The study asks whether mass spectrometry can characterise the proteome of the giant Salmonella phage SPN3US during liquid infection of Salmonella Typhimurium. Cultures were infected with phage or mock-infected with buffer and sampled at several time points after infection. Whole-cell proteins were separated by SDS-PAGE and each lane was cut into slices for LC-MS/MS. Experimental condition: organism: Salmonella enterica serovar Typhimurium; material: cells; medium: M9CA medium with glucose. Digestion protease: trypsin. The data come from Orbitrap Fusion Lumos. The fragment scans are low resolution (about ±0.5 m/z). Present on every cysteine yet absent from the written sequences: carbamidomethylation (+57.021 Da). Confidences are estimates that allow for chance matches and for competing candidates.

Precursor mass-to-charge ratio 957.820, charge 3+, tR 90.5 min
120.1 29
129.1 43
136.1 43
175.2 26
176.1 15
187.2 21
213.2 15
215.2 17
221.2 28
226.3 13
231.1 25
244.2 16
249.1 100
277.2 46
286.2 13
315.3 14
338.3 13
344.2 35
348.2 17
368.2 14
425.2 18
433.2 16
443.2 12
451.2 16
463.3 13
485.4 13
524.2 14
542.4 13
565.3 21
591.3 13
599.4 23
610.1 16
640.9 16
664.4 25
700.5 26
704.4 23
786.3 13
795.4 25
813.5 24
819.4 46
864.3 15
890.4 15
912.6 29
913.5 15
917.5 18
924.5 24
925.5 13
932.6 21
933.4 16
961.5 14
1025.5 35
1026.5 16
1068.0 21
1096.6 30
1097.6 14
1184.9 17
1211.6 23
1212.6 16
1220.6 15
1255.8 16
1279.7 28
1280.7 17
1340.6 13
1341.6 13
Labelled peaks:
mz,ion
175.2,y1 +R
338.3,y2 +Y
451.2,y3 +L
226.3,y3++
565.3,y4 +N
664.4,y5 +V
795.4,y6 +M
924.5,y7 +E
1025.5,y8 +T
1096.6,y9 +A
1211.6,y10 +D
1340.6,y11 +E
813.5,y14++ +ATL
277.2,b2 +IY
348.2,b3 +A
463.3,b4 +D
591.3,b5 +K
704.4,b6 +L
433.2,y3-H2O
249.1,a2
136.1,immonium Y
925.5,y7 isotope
1026.5,y8 isotope
1097.6,y9 isotope
1212.6,y10 isotope
1341.6,y11 isotope
Likeliest peptide: IYADKLEADKVATLEDATEMVNLYR
Confidence in the match: secure
PTMs: none
Chemical formula: C126H203N31O43S
Calculated mass: 2870.4372 Da
Residues the ladder does not order: I1-Y2, E7-V11, A12-L14